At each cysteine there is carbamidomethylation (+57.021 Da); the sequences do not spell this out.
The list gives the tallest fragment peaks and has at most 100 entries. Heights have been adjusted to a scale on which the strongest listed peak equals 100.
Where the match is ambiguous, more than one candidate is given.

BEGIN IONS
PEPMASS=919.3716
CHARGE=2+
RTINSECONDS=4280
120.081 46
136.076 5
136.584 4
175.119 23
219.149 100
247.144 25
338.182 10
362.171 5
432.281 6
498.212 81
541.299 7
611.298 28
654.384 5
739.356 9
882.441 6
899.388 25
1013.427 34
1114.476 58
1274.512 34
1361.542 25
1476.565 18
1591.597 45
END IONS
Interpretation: FVDDSCTNCQICYR
Confidence: very strong, 99%
Mass error: +3.1 ppm
Share of listed intensity explained: 95%
Bond coverage: 12 of 13
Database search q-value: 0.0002
Peak identities: F immonium (120.081) | Y immonium (136.076) | y1 (175.119) | a2 (219.149) | b2 (247.144) | y2 (338.182) | b3 (362.171) | y3 (498.212) | y4 (611.298) | y5 (739.356) | y6 (899.388) | y7 (1013.427) | y8 (1114.476) | y9 (1274.512) | y10 (1361.542) | y11 (1476.565) | y12 (1591.597)

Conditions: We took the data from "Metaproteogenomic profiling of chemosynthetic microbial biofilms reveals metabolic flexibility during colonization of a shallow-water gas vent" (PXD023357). Recorded for this sample: organism: microbial mat metagenome (Epsilon- and Gammaproteobacteria); material: filamentous microbial biofilm; setting: shallow-water marine gas vent, about 3 m depth; extract: total protein, Laemmli buffer and urea, in-gel trypsin digest; method: label-free nanoLC-MS/MS, C18, Q Exactive HF, data-dependent acquisition. The peptides result from digestion with trypsin.